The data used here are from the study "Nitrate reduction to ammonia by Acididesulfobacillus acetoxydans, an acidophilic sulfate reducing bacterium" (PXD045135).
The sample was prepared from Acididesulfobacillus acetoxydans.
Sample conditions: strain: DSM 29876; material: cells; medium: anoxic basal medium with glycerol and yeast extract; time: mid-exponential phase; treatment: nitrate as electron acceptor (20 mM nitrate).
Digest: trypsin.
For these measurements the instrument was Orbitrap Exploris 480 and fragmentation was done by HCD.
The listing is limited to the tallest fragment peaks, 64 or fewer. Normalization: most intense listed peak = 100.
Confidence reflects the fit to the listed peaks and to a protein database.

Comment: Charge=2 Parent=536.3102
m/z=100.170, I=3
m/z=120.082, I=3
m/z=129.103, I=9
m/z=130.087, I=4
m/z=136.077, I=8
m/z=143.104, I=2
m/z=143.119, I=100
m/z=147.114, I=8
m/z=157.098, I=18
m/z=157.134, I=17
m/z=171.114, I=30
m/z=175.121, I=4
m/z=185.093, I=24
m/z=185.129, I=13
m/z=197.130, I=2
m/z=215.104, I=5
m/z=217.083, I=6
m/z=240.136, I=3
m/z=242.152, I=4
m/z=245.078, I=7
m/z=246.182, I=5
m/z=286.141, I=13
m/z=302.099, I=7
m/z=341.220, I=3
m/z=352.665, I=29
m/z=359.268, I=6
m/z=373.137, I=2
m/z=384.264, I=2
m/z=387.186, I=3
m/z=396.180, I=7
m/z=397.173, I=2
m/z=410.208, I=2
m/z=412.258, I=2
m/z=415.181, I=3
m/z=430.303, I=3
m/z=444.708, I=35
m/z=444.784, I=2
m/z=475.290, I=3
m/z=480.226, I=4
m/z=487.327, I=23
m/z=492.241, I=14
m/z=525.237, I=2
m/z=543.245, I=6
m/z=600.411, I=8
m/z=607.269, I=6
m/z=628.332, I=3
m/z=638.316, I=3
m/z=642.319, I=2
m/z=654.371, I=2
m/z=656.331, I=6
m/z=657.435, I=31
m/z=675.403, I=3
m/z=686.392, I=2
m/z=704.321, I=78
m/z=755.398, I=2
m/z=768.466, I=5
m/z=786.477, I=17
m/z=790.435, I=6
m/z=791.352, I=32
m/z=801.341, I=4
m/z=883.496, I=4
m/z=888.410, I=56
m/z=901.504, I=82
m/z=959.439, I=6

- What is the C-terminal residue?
  K = lysine.

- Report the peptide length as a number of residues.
  Number of residues: 11.

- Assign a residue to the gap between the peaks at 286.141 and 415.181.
  Measured gap 129.040 versus residue mass 129.043: a match to glutamate (E).

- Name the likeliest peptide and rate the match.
  1. AVDEGIGALVK - high

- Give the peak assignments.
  [(147.114, "y1"), (246.182, "y2"), (359.268, "y3"), (430.303, "y4"), (487.327, "y5"), (600.411, "y6"), (657.435, "y7"), (786.477, "y8"), (901.504, "y9"), (171.114, "b2"), (286.141, "b3"), (415.181, "b4"), (642.319, "b7"), (129.103, "y1-H2O"), (130.087, "y1-NH3"), (768.466, "y8-H2O"), (883.496, "y9-H2O"), (397.173, "b4-H2O"), (143.119, "a2"), (215.104, "internal VD"), (217.083, "internal DE-CO"), (242.152, "internal IGA"), (245.078, "internal DE"), (302.099, "internal DEG"), (341.220, "internal GALV")]
Likely also present: IAPSPDWMR/2 at m/z 536.77, with y1 175.121, b2 185.129, y3 492.241, y4 607.269, y5 704.321, y6 791.352, y7 888.410, y8 959.439